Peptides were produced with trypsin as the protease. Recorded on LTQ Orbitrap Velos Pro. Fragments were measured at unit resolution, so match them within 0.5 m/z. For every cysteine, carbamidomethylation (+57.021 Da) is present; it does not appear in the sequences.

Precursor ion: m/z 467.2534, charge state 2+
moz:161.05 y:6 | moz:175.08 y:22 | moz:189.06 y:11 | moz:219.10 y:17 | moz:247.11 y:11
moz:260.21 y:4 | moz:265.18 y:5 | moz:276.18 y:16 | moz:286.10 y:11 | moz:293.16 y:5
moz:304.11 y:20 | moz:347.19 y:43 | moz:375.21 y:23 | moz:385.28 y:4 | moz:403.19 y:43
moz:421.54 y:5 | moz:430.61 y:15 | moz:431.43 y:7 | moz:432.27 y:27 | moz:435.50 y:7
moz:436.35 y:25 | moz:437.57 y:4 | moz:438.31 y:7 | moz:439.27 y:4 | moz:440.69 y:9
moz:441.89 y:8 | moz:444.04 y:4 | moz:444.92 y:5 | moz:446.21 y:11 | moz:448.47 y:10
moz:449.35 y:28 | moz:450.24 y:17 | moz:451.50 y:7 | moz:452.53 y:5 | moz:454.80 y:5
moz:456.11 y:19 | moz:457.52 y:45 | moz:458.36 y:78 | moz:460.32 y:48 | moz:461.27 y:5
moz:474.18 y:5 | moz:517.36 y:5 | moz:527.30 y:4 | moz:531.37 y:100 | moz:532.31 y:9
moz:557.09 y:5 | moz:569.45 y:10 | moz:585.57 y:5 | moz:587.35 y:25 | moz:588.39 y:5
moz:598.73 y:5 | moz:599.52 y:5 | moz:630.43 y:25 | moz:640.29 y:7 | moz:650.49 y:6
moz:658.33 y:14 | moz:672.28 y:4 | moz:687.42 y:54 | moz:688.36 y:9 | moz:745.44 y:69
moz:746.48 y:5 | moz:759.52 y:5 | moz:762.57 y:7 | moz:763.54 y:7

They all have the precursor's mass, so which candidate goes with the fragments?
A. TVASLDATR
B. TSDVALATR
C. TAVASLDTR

It is B, TSDVALATR. Matched b and y ions per candidate: 6 for A, 14 for B and 5 for C.

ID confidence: 99%
Marked peaks:
m/z 161.05: a2
m/z 175.08: y1
m/z 189.06: b2
m/z 276.18: y2
m/z 286.10: b3-18
m/z 304.11: b3
m/z 347.19: y3
m/z 375.21: a4
m/z 385.28: b4-18
m/z 403.19: b4
m/z 446.21: a5
m/z 458.36: prec-18^2+
m/z 460.32: y4
m/z 461.27: y4 iso1
m/z 474.18: b5
m/z 531.37: y5
m/z 532.31: y5 iso1
m/z 587.35: b6
m/z 588.39: b6 iso1
m/z 630.43: y6
m/z 640.29: b7-18
m/z 658.33: b7
m/z 745.44: y7
m/z 746.48: y7 iso1
m/z 759.52: b8